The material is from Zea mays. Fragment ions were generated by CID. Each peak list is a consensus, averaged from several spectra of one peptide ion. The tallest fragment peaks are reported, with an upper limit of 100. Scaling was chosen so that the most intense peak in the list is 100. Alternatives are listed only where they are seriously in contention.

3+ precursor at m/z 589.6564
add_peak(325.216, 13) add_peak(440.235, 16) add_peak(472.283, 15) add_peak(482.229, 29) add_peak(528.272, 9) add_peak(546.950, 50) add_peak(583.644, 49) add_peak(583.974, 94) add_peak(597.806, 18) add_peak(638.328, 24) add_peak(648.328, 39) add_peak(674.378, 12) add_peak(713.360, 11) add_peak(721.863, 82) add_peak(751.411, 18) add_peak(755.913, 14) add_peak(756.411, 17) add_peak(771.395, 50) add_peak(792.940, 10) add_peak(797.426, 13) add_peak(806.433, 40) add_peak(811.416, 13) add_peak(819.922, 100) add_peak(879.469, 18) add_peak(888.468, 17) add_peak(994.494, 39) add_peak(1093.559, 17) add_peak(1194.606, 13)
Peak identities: y4 at 482.229, y5 +R at 638.328, y6 +L at 751.411, y7 +Q at 879.469, y7²⁺ at 440.235, y8 +D at 994.494, y9 +V at 1093.559, y10 +T at 1194.606, y10²⁺ at 597.806, y11²⁺ +T at 648.328, y12²⁺ +F at 721.863, y13²⁺ +V at 771.395, y14²⁺ +P at 819.922, y14³⁺ at 546.950, b3 +KPV at 325.216, b4 +F at 472.283, b6 +TT at 674.378, b8 +VD at 888.468, b13²⁺ at 755.913, b14²⁺ +T at 806.433, y14-NH3²⁺ at 811.416, b7-NH3 at 756.411, b14-H2O²⁺ at 797.426, precursor-H2O³⁺ at 583.644, precursor-NH3³⁺ at 583.974
Ranking:
1. KPVFTTVDQLRPQTH - 99%
Calculated mass: 1765.9475 Da; Bonds covered: 13 of 14; Stretches of unproven order: P12-Q13